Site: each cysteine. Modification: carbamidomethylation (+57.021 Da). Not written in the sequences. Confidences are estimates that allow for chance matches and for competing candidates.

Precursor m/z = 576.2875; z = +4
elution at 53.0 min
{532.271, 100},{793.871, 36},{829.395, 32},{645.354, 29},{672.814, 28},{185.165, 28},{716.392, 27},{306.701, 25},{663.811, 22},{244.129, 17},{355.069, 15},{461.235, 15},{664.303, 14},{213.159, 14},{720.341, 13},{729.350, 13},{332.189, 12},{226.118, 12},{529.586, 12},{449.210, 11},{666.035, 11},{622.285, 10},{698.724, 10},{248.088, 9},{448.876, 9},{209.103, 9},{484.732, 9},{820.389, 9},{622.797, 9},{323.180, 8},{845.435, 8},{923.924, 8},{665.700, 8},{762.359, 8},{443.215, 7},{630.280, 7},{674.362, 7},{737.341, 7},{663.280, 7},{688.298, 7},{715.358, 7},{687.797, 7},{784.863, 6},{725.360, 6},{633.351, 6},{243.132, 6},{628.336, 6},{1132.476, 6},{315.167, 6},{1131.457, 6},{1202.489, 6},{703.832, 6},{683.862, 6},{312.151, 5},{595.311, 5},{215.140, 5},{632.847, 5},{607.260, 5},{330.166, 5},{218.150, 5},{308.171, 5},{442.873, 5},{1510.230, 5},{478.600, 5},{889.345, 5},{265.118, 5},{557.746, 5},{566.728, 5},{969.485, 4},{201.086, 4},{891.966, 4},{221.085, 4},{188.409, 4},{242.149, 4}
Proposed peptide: IVDKPGDHDHETLEAIAENAK (0.99)
Modifications: none
Elemental formula: C98H156N28O36
Precursor error: -1.2 ppm
Taxon: Cricetulus griseus
Measured neutral mass: 2301.121 Da
Order taken from the database: I1-V2, D3-K4, P5-E11, A20-K21
Peak annotations: a2 185.165; internal EA 201.086; b2 213.159; internal TL 215.140; y2 218.150; internal LE 243.132; internal DK 244.129; y3-NH3 315.167; y6++ 323.180; y3 332.189; b12+++ 448.876; b12+++ 13C 449.210; y4 461.235; b14+++ 529.586; y5 532.271; b11++ 622.285; y6-NH3 628.336; y6 645.354; b12-H2O++ 663.811; b12-NH3++ 664.303; b12++ 672.814; y7 716.392; b13-H2O++ 720.341; b13++ 729.350; b14-H2O++ 784.863; b14++ 793.871; b15-H2O++ 820.389; b15++ 829.395; y8 845.435; y17++ 923.924

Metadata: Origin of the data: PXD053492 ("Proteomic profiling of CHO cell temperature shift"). This sample is of Cricetulus griseus origin. Conditions of this sample: strain: CHO-K1 (monoclonal antibody producing); material: cells; medium: SFM-II; treatment: 37 °C (no shift). The peptides result from digestion with trypsin. Precursors were fragmented using HCD; instrument: Orbitrap Eclipse.